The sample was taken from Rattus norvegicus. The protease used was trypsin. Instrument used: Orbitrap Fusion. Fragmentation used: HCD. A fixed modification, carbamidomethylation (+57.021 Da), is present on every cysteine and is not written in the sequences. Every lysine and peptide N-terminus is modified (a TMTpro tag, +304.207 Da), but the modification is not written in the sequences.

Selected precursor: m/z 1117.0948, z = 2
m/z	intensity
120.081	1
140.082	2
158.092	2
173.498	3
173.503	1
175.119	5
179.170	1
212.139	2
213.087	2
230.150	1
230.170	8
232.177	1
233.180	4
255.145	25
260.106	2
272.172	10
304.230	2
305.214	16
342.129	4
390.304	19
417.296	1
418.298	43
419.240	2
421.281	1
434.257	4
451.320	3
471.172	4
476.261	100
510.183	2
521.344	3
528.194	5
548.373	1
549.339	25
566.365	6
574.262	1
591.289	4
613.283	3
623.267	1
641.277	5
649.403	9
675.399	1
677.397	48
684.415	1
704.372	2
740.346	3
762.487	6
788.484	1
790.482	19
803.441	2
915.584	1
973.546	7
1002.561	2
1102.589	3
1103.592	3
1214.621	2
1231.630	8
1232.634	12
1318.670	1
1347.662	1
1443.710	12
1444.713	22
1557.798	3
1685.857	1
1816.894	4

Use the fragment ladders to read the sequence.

The precursor at m/z 1117.0948, charge 2+, has a neutral mass of 2232.175 Da.

In the y series, reading runs from the C-terminus and begins at water plus a proton (19.018):
y1 175.119: +156.101 = R
y2 272.172: +97.053 = P
y3 419.240: +147.068 = F
y4 476.261: +57.021 = G
y5 591.289: +115.028 = D
y6 704.372: +113.083 = L/I
y7 803.441: +99.069 = V
y9 973.546: +170.105 = a gap that fits A + V, or G + L/I (order open)
y10 1102.589: +129.043 = E
y11 1231.630: +129.041 = E
y13 1443.710: +212.080 = a gap that fits D + P (order open)
MH+ exceeds the last y ion by 789.47, corresponding to residues not identified by this step

The b-ion series, read from the N-terminus, with a start of 1.007 (one proton):
b1 418.298: +417.291 = L/I with the terminal +304.21
b2 549.339: +131.041 = M
b3 677.397: +128.058 = Q
b4 790.482: +113.085 = L/I
b6 1002.561: +212.079 = a gap that fits D + P (order open)

Together the steps give LMQL[212.079 Da]EE[170.105 Da]VLDGFPR, with each open stretch written as its mass. Read L as L or I.

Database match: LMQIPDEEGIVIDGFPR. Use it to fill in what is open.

The gap of 212.079 is PD, calculated 212.080.
The gap of 170.105 is GI, calculated 170.106.
Whole peptide: calculated 2232.178 Da, measured 2232.175.

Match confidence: 99%
Fragment matches: immonium F (120.081) | y_1-NH3 (158.092) | y_1 (175.119) | internal-PD (213.087) | y_2-NH3 (255.145) | internal-MQ (260.106) | y_2 (272.172) | cleaved tag (305.214) | internal-PDE (342.129) | a_1 (390.304) | b_1 (418.298) | y_3 (419.240) | internal-PDEE (471.172) | y_4 (476.261) | a_2 (521.344) | internal-PDEEG (528.194) | b_2 (549.339) | y_5-NH3 (574.262) | y_5 (591.289) | internal-PDEEGI (641.277) | a_3 (649.403) | b_3 (677.397) | y_6 (704.372) | a_4 (762.487) | b_4 (790.482) | y_7 (803.441) | y_9 (973.546) | b_6 (1002.561) | y_10 (1102.589) | y_10 iso1 (1103.592) | y_11 (1231.630) | y_11 iso1 (1232.634) | y_13 (1443.710)